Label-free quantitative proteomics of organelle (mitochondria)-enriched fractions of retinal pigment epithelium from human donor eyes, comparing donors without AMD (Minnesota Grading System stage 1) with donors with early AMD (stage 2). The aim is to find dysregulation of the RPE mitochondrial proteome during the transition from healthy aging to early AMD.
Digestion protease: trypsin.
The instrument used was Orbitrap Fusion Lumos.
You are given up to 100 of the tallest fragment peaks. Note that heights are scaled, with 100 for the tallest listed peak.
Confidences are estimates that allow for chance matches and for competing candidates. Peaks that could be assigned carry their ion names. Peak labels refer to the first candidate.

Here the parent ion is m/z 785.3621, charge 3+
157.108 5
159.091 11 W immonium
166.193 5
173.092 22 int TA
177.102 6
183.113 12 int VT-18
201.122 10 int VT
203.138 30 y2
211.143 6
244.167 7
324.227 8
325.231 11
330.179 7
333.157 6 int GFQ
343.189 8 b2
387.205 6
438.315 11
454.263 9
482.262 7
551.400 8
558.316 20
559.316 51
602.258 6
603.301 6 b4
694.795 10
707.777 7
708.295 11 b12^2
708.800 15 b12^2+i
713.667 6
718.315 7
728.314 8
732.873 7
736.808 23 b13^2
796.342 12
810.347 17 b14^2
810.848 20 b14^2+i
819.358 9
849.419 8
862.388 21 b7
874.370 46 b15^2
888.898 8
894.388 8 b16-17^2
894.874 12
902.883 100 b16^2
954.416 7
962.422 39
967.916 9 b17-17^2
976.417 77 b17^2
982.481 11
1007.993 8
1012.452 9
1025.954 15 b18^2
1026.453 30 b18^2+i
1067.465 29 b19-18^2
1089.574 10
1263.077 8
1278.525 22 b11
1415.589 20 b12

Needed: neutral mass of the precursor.
2353.064 Da. Working: subtract the proton mass 1.00728 from the m/z, then multiply by 3.

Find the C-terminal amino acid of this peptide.
Leucine or isoleucine, L/I.

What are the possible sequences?
RWPYGSDGC(cam)QAHGFQGFVTAL
Confidence in the match: 0.99
Next best: n/a

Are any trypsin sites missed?
The count is 1, after R1.

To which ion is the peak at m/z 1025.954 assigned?
m/z 1025.954, ion b18^2, the first 18 residues (RWPYGSDGCQAHGFQGFV), charge 2+.